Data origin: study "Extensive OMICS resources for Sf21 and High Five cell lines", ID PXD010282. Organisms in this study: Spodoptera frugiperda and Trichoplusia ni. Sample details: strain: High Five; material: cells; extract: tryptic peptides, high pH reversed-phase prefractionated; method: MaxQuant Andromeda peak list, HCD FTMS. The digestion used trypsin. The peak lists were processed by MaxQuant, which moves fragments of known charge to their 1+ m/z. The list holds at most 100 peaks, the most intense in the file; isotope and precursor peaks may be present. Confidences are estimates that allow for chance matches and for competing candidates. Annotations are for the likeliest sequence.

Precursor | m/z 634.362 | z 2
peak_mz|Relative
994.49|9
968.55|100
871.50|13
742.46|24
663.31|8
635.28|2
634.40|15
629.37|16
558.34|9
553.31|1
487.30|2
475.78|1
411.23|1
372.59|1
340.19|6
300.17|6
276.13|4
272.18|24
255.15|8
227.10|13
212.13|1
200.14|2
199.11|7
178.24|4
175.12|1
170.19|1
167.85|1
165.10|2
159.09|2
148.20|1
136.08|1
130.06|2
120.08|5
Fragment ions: {"175.12": "y1 +R", "487.30": "y4 +ALQ", "558.34": "y5 +A", "629.37": "y6 +A", "742.46": "y7 +L", "871.50": "y8 +E", "968.55": "y9 +P", "300.17": "b2 +WL", "272.18": "a2", "199.11": "PE-CO internal", "227.10": "PE internal", "340.19": "LPE internal", "411.23": "PELA internal", "159.09": "imm(W)"}
Candidate peptides:
1) WLPELAAALQR, probability 99%
Theoretical neutral mass: 1266.7085 Da | Backbone bonds with an ion: 7 of 10 | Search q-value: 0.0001 | Protein: Nuclear pore complex protein Nup88 (LOC113502744, A0A7E5WHL4) | Species: Trichoplusia ni | Observed mass: 1266.709 Da | Order not shown by the fragments: W1-L2, A8-Q10